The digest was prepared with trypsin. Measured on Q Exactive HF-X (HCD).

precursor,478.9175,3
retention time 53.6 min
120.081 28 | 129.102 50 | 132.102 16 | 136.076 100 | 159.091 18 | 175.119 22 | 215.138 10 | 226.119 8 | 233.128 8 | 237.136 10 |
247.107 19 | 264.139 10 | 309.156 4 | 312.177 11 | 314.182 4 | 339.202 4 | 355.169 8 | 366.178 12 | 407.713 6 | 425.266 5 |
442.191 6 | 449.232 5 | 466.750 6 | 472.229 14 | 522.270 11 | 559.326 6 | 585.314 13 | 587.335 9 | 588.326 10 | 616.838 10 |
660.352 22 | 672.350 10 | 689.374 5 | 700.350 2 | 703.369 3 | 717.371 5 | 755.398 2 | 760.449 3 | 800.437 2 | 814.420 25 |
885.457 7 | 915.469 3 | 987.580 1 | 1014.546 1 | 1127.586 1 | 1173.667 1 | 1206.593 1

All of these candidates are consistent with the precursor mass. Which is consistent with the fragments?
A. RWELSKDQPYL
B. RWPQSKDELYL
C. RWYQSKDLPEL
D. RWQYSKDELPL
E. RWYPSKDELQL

Choose A, RWELSKDQPYL. In terms of matched b and y ions, the counts are 7 for A, 1 for B, 1 for C, 2 for D and 1 for E.

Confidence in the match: 99%
Annotated peaks: 132.102 y1 | 136.076 imm(Y) | 159.091 imm(W) | 449.232 b7-H2O²⁺ | 472.229 b3 | 522.270 b8²⁺ | 585.314 b4 | 672.350 b5 | 800.437 b6 | 915.469 b7